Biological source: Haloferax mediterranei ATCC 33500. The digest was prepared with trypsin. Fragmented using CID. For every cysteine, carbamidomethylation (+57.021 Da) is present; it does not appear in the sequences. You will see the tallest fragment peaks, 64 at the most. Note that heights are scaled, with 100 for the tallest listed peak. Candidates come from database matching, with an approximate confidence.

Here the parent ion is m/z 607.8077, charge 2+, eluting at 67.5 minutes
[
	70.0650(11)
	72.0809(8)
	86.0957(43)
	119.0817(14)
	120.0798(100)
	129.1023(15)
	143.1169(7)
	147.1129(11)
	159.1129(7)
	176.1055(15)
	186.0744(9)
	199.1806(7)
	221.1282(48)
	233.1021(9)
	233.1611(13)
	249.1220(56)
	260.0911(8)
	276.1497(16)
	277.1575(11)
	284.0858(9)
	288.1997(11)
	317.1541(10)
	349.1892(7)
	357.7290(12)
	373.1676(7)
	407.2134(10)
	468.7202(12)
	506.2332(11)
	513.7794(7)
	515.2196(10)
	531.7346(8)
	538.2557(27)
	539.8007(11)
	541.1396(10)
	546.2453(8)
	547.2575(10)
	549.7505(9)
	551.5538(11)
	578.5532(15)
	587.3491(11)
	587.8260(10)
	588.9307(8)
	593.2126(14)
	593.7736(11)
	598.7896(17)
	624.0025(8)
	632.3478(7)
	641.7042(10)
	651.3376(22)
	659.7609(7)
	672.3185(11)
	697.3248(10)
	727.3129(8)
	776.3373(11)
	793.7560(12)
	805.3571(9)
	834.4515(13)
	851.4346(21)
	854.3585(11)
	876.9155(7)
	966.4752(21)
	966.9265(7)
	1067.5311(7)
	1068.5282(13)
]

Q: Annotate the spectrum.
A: Imm-F at 120.08 | b_2 at 249.12 | a_2 at 221.13 | Imm-L/I at 86.10 | y_4 at 538.26 | y_5 at 651.34 | y_7 at 851.43 | y_8 at 966.48 | precursor-H2O++ at 598.79 | y_1-H2O at 129.10 | y_1 at 147.11 | b_5-H2O at 546.25 | y_9 at 1067.53 | y_3-H2O at 373.17

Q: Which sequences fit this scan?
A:
- FTDSILFDEK (90%)

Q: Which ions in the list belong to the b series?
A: b2.

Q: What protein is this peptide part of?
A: Aminopeptidase (ampS, I3R5R4), residues 294 to 303.